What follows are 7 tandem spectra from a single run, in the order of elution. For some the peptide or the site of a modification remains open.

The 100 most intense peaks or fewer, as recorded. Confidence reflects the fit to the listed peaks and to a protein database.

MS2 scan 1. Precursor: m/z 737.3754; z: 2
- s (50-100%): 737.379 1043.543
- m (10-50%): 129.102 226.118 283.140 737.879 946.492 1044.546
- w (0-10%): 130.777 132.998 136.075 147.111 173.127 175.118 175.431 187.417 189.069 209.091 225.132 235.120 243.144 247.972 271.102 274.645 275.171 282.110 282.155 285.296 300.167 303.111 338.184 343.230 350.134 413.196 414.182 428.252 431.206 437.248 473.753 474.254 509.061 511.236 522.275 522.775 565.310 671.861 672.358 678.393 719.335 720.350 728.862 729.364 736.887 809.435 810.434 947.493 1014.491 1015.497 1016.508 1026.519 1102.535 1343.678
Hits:
1) MGNKPHMIQVYR - 99%
Assigned peaks:
immonium Y	136.075
y1	175.118
b2	189.069
int PH	235.120
int NK	243.144
int GNK	300.167
b3	303.111
y2	338.184
b4-H2O	413.196
b4-NH3	414.182
b4	431.206
y3	437.248
y7 2+	473.753
y7 2+ 13C	474.254
b5-NH3	511.236
y8 2+	522.275
y8 2+ 13C	522.775
y4	565.310
y11 2+	671.861
y11 2+ 13C	672.358
y5	678.393
p-NH3 2+	728.862
p-NH3 2+ 13C	729.364
p 2+	737.379
p 2+ 13C	737.879
y6	809.435
y6 13C	810.434
y7	946.492
y7 13C	947.493
y8-NH3	1026.519
y8	1043.543
y8 13C	1044.546

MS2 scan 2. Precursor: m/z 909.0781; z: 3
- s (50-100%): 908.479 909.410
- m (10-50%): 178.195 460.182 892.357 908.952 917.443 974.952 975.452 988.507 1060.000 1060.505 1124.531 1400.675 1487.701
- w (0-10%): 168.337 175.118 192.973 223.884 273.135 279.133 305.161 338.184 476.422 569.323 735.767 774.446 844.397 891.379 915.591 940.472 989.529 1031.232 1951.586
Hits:
1) EGSGFEGLDSSTASSMELEELRHEK - 90%
Assigned peaks:
b5-H2O	460.182
y4	569.323
b9	892.357
y16 2+	917.443
y7	940.472
y17 2+	974.952
y17 2+ 13C	975.452
y19 2+	1060.000
y19 2+ 13C	1060.505
y20 2+	1124.531
y11	1400.675
y12	1487.701

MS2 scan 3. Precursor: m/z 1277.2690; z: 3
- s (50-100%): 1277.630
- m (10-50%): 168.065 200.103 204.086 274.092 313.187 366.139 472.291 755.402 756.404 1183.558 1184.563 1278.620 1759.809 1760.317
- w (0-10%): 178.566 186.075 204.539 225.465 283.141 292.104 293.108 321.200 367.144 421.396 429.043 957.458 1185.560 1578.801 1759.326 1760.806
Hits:
1) QAIPESEAEDQEREPPSATVSPGQIPESDPADLSPR - 60%
Assigned peaks:
b2	200.103
int PGQ	283.141
b3	313.187
y4	472.291
y7	755.402
y7 13C	756.404
y9	957.458
y11	1183.558
y11 13C	1184.563
y11 13C2	1185.560
y15	1578.801
y33 2+	1759.326

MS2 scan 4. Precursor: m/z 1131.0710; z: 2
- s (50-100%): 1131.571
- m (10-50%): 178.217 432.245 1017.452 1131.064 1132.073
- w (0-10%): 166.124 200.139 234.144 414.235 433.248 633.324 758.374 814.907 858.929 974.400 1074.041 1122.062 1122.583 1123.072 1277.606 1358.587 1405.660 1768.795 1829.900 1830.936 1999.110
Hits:
1) DMASFHERPIIFALSNPTSK - 90%
Assigned peaks:
y2	234.144
y4-H2O	414.235
y4	432.245
y4 13C	433.248
y6	633.324
b13 2+	758.374
b14 2+	814.907
b8	974.400
p-H2O 2+	1122.062
b16	1829.900

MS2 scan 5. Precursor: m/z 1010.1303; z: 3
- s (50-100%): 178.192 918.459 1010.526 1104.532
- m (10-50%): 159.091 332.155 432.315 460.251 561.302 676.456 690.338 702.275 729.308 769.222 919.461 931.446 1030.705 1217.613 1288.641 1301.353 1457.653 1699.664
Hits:
1) FLDDNNIVTSSGDTTC[Carbamidomethyl]ALWDIETGQQK - 90%
Assigned peaks:
immonium W	159.091
y4	460.251
y5	561.302
y6	690.338
b6-NH3	702.275
y8	918.459
y8 13C	919.461
b8	931.446
y9	1104.532
y10	1217.613
y11	1288.641

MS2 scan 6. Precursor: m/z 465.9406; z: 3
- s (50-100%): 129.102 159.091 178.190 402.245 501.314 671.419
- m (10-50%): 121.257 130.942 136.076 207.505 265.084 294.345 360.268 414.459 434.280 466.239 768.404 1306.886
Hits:
1) GVSVWPVGLVGGLR - 90%
Assigned peaks:
a2	129.102
immonium W	159.091
y4	402.245
y9 2+	434.280
y5	501.314
y7	671.419

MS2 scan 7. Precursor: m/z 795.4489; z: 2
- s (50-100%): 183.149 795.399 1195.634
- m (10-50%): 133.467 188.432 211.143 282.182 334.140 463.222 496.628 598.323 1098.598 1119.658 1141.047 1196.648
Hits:
1) IAPIPEGSAFFILSK - 60%
Assigned peaks:
int PI-CO	183.149
int PI	211.143
b3	282.182
y11 2+	598.323
y10	1098.598
y11	1195.634
y11 13C	1196.648

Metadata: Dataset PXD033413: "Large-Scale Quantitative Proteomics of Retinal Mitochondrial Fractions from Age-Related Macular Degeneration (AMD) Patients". Taxon: Homo sapiens. Sample details: material: retinal pigment epithelium, organelle-enriched fraction; clinical group: no AMD (Minnesota Grading System stage 1). Digestion: trypsin. The measurements were made on Orbitrap Fusion Lumos.